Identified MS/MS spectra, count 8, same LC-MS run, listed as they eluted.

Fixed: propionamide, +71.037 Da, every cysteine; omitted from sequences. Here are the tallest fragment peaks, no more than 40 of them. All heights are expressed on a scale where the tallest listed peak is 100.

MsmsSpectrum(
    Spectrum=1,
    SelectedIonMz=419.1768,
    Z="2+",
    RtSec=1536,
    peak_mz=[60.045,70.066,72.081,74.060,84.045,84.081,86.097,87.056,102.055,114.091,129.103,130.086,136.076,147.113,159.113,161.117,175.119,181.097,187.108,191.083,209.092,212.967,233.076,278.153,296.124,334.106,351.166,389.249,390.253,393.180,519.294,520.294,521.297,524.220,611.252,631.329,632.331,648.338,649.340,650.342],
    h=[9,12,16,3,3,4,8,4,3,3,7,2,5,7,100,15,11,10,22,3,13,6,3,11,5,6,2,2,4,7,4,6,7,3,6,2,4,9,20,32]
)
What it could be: {"EPSMDMK": "high, 99%"}
Mass error: -2.1 ppm
Matched intensity: 23%
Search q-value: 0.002
Protein's organism: Bos taurus
Order taken from the database: E1-P2
Peak annotations:
- imm. S, 60.05
- imm. P, 70.07
- imm. E-H2O, 84.05
- imm. K-NH3, 84.08
- a1, 102.06
- y1-H2O, 129.10
- y1-NH3, 130.09
- y1, 147.11
- b2-H2O, 209.09
- y2, 278.15
- b3-H2O, 296.12
- y3, 393.18
- y4, 524.22
- y5, 611.25

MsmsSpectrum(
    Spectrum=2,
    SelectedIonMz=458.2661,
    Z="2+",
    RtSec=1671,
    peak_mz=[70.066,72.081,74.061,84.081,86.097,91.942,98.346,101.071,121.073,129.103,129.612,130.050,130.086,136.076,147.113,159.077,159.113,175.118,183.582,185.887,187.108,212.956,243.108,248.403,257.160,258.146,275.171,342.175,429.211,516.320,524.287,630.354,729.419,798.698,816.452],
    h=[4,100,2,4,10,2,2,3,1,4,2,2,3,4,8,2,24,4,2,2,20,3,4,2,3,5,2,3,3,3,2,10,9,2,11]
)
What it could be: {"VSVNQLQK": "high, 99%"}
Mass error: -1.0 ppm
Matched intensity: 86%
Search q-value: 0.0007
Order taken from the database: Q5-L6
Peak annotations:
- imm. V, 72.08
- imm. K-NH3, 84.08
- imm. L/I, 86.10
- imm. Q, 101.07
- y1-H2O, 129.10
- y1-NH3, 130.09
- y1, 147.11
- a2, 159.11
- b2, 187.11
- internal NQ, 243.11
- y2-H2O, 257.16
- y2-NH3, 258.15
- y2, 275.17
- internal VNQ, 342.18
- internal SVNQ, 429.21
- y4, 516.32
- y5, 630.35
- y6, 729.42
- y7, 816.45

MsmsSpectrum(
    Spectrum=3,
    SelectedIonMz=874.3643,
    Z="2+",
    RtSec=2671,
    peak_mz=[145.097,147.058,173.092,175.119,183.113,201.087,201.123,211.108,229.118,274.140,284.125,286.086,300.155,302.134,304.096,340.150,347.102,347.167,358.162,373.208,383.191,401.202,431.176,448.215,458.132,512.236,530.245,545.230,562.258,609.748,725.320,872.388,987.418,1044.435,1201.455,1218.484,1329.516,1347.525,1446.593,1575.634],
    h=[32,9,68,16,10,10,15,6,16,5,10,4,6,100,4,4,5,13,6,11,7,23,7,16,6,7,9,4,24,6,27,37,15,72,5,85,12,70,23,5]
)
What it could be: {"TAEVECGDFYNTGDR": "high, 99%"}
Mass error: -0.8 ppm
Matched intensity: 96%
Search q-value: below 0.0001
Protein's organism: Bos taurus
Order taken from the database: T1-A2, G13-D14
Peak annotations:
- a2, 145.10
- b2, 173.09
- y1, 175.12
- internal AE, 201.09
- internal EV-CO, 201.12
- internal EV-H2O, 211.11
- internal EV, 229.12
- a3, 274.14
- b3-H2O, 284.13
- internal EC-H2O, 286.09
- internal AEV, 300.16
- b3, 302.13
- internal EC, 304.10
- internal EVE-H2O, 340.15
- internal CGD, 347.10
- y3, 347.17
- internal EVE, 358.16
- a4, 373.21
- b4-H2O, 383.19
- b4, 401.20
- y4, 448.22
- b5-H2O, 512.24
- b5, 530.25
- y5-NH3, 545.23
- y5, 562.26
- y10++, 609.75
- y6, 725.32
- y7, 872.39
- y8, 987.42
- y9, 1044.44
- y10-NH3, 1201.46
- y10, 1218.48
- y11-H2O, 1329.52
- y11, 1347.53
- y12, 1446.59
- y13, 1575.63

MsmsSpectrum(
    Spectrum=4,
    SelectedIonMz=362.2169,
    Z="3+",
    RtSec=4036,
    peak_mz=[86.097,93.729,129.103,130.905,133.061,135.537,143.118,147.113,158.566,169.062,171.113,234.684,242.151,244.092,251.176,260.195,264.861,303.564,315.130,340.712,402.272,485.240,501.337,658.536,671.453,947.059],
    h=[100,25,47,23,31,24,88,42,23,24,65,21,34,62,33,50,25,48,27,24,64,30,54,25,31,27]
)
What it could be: {"GIDQAVVAALK": "high, 99%"}
Mass error: +0.1 ppm
Matched intensity: 69%
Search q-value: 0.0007
Protein's organism: Bos taurus
Order taken from the database: G1-I2, D3-Q4
Peak annotations:
- imm. L/I, 86.10
- y1-H2O, 129.10
- a2, 143.12
- y1, 147.11
- b2, 171.11
- internal VAA, 242.15
- internal DQ, 244.09
- y5++, 251.18
- y2, 260.20
- internal DQA, 315.13
- y4, 402.27
- b5, 485.24
- y5, 501.34
- y7, 671.45

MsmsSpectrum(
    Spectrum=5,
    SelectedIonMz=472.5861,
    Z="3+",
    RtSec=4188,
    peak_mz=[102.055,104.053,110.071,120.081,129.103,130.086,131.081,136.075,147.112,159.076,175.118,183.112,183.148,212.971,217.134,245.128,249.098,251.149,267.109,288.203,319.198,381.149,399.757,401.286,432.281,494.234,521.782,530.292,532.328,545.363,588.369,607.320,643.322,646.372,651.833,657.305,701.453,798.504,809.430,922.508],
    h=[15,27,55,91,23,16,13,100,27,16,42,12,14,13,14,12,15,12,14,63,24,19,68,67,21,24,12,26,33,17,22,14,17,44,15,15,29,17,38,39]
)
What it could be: {"LNEHLYNMIIR": "high, 99%"}
Mass error: -1.9 ppm
Matched intensity: 60%
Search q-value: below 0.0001
Order taken from the database: N2-E3
Peak annotations:
- imm. E, 102.06
- imm. M, 104.05
- imm. H, 110.07
- imm. Y, 136.08
- y1, 175.12
- internal EH-H2O, 249.10
- internal HL, 251.15
- internal EH, 267.11
- y2, 288.20
- internal NEH, 381.15
- y3, 401.29
- b4, 494.23
- y8-NH3++, 521.78
- y8++, 530.29
- y4, 532.33
- b5, 607.32
- y10-NH3++, 643.32
- y5, 646.37
- y10++, 651.83
- y6, 809.43
- y7, 922.51

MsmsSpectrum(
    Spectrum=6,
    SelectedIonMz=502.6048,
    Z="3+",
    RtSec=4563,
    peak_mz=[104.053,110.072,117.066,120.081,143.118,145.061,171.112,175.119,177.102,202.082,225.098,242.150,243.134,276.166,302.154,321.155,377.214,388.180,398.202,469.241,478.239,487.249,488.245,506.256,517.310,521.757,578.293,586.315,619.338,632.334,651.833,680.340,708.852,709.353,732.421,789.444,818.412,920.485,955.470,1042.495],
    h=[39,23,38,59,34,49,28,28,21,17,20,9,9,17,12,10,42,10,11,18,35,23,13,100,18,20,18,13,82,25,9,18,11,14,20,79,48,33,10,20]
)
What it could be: {"VAASSAVMGLIETTR": "high, 99%"}
Mass error: +0.4 ppm
Matched intensity: 55%
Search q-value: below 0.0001
Protein's organism: Bos taurus
Order taken from the database: V1-A2, S4-A6
Peak annotations:
- imm. M, 104.05
- a2, 143.12
- b2, 171.11
- y1, 175.12
- b3, 242.15
- internal IE, 243.13
- y2, 276.17
- internal AVM, 302.15
- y3, 377.21
- b5-H2O, 398.20
- b6-H2O, 469.24
- b6, 487.25
- y4-H2O, 488.25
- y4, 506.26
- b7, 586.32
- y5, 619.34
- y6, 732.42
- y7, 789.44
- y8, 920.49

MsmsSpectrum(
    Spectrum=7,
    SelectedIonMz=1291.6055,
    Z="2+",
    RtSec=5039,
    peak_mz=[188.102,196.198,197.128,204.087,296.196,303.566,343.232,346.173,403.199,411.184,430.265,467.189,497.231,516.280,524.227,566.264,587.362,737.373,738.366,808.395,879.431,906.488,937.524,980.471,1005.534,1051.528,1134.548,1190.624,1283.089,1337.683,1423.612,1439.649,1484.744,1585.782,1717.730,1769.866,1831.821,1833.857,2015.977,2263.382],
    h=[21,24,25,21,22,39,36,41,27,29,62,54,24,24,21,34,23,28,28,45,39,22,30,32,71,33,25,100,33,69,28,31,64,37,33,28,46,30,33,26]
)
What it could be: {"QIDASSFTM(ox)TFFGQGFSQGVSPVK": "fairly high, 90%"}
Mass error: -7.5 ppm
Matched intensity: 39%
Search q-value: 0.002
Protein's organism: Bos taurus
Order taken from the database: Q1-F7, T8-M9, G13-Q14, G15-V20, P22-K24
Peak annotations:
- y3, 343.23
- b4-NH3, 411.18
- y4, 430.27
- b5-H2O, 497.23
- y10, 1005.53
- y12, 1190.62
- precursor-NH3++, 1283.09
- y13, 1337.68
- y14, 1484.74
- y15, 1585.78
- y17, 1833.86

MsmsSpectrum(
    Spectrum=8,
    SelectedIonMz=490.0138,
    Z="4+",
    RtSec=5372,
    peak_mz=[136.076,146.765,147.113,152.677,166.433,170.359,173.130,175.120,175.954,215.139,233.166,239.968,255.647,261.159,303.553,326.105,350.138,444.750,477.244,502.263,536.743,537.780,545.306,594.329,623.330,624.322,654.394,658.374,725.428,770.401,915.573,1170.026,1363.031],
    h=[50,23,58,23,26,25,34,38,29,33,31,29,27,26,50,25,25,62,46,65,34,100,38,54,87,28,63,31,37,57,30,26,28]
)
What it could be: {"FPHGIAFLADYAHSLGLK": "fairly high, 90%"}
Mass error: +0.2 ppm
Matched intensity: 54%
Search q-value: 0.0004
Protein's organism: Bos taurus
Order taken from the database: F1-A6, H13-L17
Peak annotations:
- imm. Y, 136.08
- y1, 147.11
- internal FL-CO, 233.17
- internal FL, 261.16
- internal ADY, 350.14
- y8++, 444.75
- y9++, 502.26
- y10++, 537.78
- y11++, 594.33
- b6, 623.33
- y6, 654.39
- y7, 725.43
- b7, 770.40

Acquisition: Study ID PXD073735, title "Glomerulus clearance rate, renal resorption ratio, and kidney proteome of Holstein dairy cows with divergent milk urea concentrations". Origin (species): Bos taurus. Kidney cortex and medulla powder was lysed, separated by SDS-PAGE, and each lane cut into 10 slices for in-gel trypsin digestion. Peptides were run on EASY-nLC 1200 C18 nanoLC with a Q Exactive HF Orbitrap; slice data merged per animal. The sample: strain: German Holstein; material: kidney cortex and medulla; medium: total mixed ration, 15% crude protein. Enzyme: trypsin. MS used: Q Exactive HF.